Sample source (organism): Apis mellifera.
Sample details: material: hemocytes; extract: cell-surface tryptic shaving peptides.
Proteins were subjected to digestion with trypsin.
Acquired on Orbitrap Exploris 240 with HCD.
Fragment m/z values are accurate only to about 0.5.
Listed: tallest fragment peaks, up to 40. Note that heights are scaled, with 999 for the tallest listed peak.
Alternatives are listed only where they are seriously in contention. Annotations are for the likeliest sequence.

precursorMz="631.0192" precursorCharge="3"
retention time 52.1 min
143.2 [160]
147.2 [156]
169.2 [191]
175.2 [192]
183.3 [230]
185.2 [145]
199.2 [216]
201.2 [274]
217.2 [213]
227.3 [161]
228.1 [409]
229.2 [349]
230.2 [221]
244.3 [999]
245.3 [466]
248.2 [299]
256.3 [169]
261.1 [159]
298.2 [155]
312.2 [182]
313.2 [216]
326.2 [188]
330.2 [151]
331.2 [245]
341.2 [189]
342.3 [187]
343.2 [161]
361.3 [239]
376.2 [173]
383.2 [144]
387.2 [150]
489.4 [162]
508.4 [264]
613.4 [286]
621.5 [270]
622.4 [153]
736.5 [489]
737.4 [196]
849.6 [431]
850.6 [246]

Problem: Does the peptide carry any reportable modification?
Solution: The answer is no.

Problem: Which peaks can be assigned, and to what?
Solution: 736.5: y6 | 849.6: y7 | 228.1: b3 | 248.2: y2 | 621.5: y5 | 508.4: y4 | 850.6: y7 13C | 361.3: y3 | 737.4: y6 13C | 341.2: b4 | 147.2: y1

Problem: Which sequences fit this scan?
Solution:
- GGLIDTVESGILDLFLTK 0.99

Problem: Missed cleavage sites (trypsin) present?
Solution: Missed sites: 0.

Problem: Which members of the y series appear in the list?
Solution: y1, y2, y3, y4, y5, y6 and y7.

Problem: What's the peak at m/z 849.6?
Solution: m/z 849.6 is assigned as y7, that is, the last 7 residues (LDLFLTK), charge 1+.